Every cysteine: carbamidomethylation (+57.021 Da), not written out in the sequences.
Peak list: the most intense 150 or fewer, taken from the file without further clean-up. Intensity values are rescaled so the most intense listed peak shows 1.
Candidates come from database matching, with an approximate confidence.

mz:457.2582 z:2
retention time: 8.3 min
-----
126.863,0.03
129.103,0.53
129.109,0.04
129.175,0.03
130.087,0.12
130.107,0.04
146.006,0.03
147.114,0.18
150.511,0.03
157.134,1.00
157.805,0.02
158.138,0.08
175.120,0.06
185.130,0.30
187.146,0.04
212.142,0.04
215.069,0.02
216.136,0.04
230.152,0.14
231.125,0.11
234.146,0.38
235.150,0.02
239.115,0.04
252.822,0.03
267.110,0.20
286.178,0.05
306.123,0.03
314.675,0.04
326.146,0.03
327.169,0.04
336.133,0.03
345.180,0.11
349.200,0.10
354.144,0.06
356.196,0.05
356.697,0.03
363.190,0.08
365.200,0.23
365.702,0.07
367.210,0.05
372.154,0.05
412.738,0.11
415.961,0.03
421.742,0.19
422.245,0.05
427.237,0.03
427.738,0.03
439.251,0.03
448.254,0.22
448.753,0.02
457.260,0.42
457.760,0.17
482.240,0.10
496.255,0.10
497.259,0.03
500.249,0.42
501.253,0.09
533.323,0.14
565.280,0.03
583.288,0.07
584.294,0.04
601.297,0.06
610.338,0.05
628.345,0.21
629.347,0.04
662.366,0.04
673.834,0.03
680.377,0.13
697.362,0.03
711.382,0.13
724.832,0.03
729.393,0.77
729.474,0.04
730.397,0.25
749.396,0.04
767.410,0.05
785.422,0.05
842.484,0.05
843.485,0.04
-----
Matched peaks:
mz,ion
129.103,y1-H2O+
130.087,y1-NH3+
147.114,y1+
157.134,a2+
158.138,a2+ M+1
185.130,b2+
212.142,internal TK-H2O
216.136,y2-H2O+
230.152,internal TK
234.146,y2+
235.150,y2+ M+1
239.115,internal HE-CO
267.110,internal HE
286.178,b3+
314.675,y5++
336.133,internal HES-H2O
345.180,y3-H2O+
349.200,internal TKH-H2O
354.144,internal HES
356.196,y6-H2O++
356.697,y6-H2O++ M+1
363.190,y3+
365.200,y6++
365.702,y6++ M+1
367.210,internal TKH
412.738,y7-H2O++
421.742,y7++
422.245,y7++ M+1
448.254,precursor-H2O++
448.753,precursor-H2O++ M+1
457.260,precursor++
457.760,precursor++ M+1
482.240,y4-H2O+
496.255,internal TKHE
497.259,internal TKHE M+1
500.249,y4+
501.253,y4+ M+1
533.323,b5-H2O+
610.338,y5-H2O+
628.345,y5+
629.347,y5+ M+1
662.366,b6-H2O+
680.377,b6+
711.382,y6-H2O+
729.393,y6+
730.397,y6+ M+1
749.396,b7-H2O+
767.410,b7+
842.484,y7+
843.485,y7+ M+1
Candidate: ALTKHESK
Match probability: 0.99
Close rivals: nothing close
Elemental formula: C39H68N12O13
Precursor mass error: -1.1 ppm
Bond coverage: 7 of 7
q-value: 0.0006
Protein: Large ribosomal subunit protein uL29 (LOC113501556, A0A7E5WEG5)
Residues whose order the peaks leave open: none

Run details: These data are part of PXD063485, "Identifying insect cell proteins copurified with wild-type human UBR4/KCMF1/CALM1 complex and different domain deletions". The biological source of the sample is Trichoplusia ni. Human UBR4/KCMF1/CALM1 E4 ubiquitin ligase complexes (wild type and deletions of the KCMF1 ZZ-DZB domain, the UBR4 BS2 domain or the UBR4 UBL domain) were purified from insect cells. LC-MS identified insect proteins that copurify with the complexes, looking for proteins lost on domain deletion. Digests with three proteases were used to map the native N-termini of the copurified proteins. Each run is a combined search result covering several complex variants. Digested with trypsin. MS/MS on Orbitrap Exploris 480, fragmentation by HCD.